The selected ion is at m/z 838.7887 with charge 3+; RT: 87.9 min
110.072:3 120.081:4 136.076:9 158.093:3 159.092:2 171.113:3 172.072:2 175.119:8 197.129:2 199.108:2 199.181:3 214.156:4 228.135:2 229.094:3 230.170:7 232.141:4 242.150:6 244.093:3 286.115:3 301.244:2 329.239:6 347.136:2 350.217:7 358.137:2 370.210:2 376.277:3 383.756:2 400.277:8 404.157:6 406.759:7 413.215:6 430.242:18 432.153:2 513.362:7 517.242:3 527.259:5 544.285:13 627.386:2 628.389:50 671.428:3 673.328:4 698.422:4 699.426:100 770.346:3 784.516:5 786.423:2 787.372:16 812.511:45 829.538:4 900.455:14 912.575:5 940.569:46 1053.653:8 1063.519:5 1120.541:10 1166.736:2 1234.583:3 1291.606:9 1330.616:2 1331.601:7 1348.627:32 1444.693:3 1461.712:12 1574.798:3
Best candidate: [TMT6plex]-VALDAIQILGGNGYINENPTGR 0.99
PTMs: a TMT 6/10/11-plex tag on the N-terminus
Formula: C107[13C]4H181N30[15N]O35
Calculated monoisotopic mass: 2513.3441 Da
Error: +0.1 ppm
Organism: Drosophila melanogaster
Neutral mass: 2513.344 Da
Order not shown by the fragments: P19-T20
Labelled peaks: {"699.426": "b5", "628.389": "b4", "940.569": "b7", "812.511": "b6", "1348.627": "y13", "430.242": "y4", "787.372": "y7", "900.455": "y8", "544.285": "y5", "1461.712": "y14", "1120.541": "y10", "136.076": "imm(Y)", "1291.606": "y12", "400.277": "b2", "1053.653": "b8", "175.119": "y1", "1331.601": "y13-NH3", "513.362": "b3", "230.170": "intact tag", "329.239": "b1", "242.150": "internal-IQ", "413.215": "y4-NH3", "784.516": "a6", "1063.519": "y9", "527.259": "y5-NH3", "912.575": "a7", "673.328": "y6", "214.156": "internal-IQ-CO", "232.141": "y2", "171.113": "internal-LG", "1574.798": "y15", "286.115": "internal-GGNG", "770.346": "y7-NH3", "1234.583": "y11", "158.093": "y1-NH3", "244.093": "internal-NE", "1444.693": "y14-NH3", "229.094": "internal-GGN", "671.428": "a5", "172.072": "internal-GN", "1330.616": "y13-H2O", "1166.736": "b9", "301.244": "a1", "199.108": "internal-PT", "228.135": "internal-IN", "358.137": "internal-NEN"}

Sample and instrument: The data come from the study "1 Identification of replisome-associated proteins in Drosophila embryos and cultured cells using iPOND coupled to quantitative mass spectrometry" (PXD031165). The sample derives from Drosophila melanogaster. Proteins were subjected to digestion with trypsin. Acquired with HCD fragmentation.